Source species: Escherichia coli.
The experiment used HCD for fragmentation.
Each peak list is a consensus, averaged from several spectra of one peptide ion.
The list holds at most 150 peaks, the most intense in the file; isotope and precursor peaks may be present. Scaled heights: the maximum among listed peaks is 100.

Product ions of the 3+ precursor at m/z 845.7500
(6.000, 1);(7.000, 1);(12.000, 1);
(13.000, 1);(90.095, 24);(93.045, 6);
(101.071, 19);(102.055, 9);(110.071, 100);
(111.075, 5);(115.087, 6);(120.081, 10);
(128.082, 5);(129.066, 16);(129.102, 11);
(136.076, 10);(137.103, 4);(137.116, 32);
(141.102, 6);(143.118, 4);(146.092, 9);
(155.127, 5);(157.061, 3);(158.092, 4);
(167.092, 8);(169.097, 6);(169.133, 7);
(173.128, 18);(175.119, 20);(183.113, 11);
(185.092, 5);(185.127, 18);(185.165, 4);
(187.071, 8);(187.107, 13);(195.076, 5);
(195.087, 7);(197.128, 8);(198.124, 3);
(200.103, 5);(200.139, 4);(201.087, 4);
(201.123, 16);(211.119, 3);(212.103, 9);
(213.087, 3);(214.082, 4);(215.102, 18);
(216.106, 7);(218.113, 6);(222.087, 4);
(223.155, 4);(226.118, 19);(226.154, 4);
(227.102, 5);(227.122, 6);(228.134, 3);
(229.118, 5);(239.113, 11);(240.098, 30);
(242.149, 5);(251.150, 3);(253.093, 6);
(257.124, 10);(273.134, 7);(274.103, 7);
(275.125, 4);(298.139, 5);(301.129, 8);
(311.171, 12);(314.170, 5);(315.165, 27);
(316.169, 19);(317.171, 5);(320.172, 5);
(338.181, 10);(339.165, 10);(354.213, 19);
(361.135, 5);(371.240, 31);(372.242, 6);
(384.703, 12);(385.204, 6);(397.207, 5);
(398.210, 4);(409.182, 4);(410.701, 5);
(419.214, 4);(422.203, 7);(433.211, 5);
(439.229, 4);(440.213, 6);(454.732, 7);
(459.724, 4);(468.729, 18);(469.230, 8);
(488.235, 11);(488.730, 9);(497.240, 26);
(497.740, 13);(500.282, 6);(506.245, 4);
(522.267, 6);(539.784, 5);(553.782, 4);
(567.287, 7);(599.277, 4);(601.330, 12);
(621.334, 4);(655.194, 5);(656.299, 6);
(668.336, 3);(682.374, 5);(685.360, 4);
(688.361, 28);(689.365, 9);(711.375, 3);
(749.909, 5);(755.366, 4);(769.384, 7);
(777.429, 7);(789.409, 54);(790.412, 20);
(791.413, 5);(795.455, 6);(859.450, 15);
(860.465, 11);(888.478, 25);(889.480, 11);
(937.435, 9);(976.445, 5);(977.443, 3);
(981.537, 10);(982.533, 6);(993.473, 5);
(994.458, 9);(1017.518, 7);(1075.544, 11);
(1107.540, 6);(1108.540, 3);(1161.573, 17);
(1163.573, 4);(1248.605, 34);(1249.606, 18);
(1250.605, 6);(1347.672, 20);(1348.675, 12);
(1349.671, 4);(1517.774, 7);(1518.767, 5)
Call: QQVTQTM(+15.99)NAGIVSSGEVTSTEPVR [99%]
Formula: C103H175N31O41S; Theoretical neutral mass: 2534.2282 Da; Intensity explained: 36%; From protein: AsmA family protein YicH (yicH, P31433)
Fragment assignments: 101.071 -> a1; 102.055 -> Imm-E; 158.092 -> y1-NH3; 175.119 -> y1; 239.113 -> b2-H2O; 240.098 -> b2-NH3; 242.149 -> internal AGI; 257.124 -> b2; 274.103 -> internal SGE; 338.181 -> b3-H2O; 339.165 -> b3-NH3; 354.213 -> y3-NH3; 361.135 -> internal SSGE; 371.240 -> y3; 372.242 -> y3 iso1; 439.229 -> b4-H2O; 440.213 -> b4-NH3; 500.282 -> y4; 567.287 -> b5-H2O; 601.330 -> y5; 668.336 -> b6-H2O; 688.361 -> y6; 689.365 -> y6 iso1; 769.384 -> b7-CH4SO; 789.409 -> y7; 790.412 -> y7 iso1; 791.413 -> y7 iso2; 888.478 -> y8; 889.480 -> y8 iso1; 1017.518 -> y9; 1161.573 -> y11; 1248.605 -> y12; 1249.606 -> y12 iso1; 1250.605 -> y12 iso2; 1347.672 -> y13; 1348.675 -> y13 iso1; 1349.671 -> y13 iso2; 1517.774 -> y15; 1518.767 -> y15 iso1